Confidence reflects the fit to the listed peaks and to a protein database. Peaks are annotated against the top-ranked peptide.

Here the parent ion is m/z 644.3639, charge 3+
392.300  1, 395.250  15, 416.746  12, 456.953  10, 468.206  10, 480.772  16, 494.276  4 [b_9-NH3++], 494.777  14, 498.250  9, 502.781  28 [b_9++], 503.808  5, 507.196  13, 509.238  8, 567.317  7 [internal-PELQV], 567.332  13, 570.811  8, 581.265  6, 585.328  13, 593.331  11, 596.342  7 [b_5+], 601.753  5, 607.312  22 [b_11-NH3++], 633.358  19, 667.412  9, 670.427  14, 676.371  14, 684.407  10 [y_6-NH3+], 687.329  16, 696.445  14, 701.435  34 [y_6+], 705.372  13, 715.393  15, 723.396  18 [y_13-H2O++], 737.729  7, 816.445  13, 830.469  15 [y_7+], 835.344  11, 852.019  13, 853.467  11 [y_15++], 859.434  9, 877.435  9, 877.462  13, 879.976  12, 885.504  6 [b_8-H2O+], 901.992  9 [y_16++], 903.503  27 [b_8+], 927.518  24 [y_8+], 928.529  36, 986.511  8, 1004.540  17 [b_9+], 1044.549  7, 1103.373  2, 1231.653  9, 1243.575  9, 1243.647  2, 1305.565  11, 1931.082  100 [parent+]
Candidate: KPELQVHATPEQVVVTR
Probability correct: 0.90
Calculated mass: 1930.0636 Da; Precursor error: +3.2 ppm; Backbone bonds with an ion: 7 of 16; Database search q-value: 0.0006; Measured neutral mass: 1930.070 Da

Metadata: Proteins were proteolysed with trypsin.